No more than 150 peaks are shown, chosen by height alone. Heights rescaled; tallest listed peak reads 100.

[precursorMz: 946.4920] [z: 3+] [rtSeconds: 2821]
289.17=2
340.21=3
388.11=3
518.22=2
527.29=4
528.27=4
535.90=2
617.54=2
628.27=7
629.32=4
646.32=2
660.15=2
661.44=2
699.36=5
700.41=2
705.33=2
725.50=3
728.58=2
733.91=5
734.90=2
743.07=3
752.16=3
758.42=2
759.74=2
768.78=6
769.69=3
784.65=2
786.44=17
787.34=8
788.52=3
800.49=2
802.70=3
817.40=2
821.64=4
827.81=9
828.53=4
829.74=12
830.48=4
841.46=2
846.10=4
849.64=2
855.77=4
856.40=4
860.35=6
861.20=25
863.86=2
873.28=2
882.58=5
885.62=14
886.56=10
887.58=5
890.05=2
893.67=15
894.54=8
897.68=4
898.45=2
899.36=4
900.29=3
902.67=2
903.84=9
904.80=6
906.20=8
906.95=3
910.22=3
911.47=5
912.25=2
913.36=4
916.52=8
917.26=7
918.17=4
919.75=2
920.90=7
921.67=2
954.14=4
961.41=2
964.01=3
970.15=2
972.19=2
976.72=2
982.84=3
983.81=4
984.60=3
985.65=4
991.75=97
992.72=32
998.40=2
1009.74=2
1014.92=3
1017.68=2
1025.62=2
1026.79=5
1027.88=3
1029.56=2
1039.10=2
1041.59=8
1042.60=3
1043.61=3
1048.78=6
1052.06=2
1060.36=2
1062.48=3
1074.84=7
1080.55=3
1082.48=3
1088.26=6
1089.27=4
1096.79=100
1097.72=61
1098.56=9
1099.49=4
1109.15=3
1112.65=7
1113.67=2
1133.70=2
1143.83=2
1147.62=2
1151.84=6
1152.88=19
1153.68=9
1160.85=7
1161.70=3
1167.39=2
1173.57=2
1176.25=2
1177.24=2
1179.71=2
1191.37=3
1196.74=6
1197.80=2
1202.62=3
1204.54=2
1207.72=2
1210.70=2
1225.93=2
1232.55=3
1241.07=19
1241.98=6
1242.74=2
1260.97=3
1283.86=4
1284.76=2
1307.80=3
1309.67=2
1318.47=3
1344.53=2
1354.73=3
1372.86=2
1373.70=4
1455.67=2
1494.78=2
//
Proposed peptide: EEVC(cam)QPIPVKREPYAGVVSATPSAPR, 99%
Molecular formula: C124H201N35O39S | Calculated monoisotopic mass: 2836.4542 Da | Share of listed intensity explained: 39% | Cleavages seen: 14 of 25 | Protein match: Dihydropyrimidinase (DPYS, A0A8V0YK52) | Position in protein: 525-550 | Observed mass: 2836.454 Da
Peak assignments: 518.22 b4 | 527.29 y5 | 646.32 b5 | 699.36 y7 | 700.41 y7 isotope | 786.44 y8 | 787.34 y8 isotope | 827.81 y23+++ | 829.74 y16++ | 856.40 b7 | 885.62 y9 | 886.56 y9 isotope | 893.67 y17++ | 903.84 y25+++ | 991.75 y19++ | 1041.59 y11 | 1042.60 y11 isotope | 1096.79 y21++ | 1112.65 y12 | 1113.67 y12 isotope | 1241.07 y23++ | 1372.86 y14

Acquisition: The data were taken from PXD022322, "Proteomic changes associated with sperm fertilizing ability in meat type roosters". Organism(s): Gallus gallus. Recorded for this sample: material: spermatozoa. The protease used was trypsin. The spectra were recorded on LTQ Orbitrap Velos. Fragment tolerance: 0.5 m/z.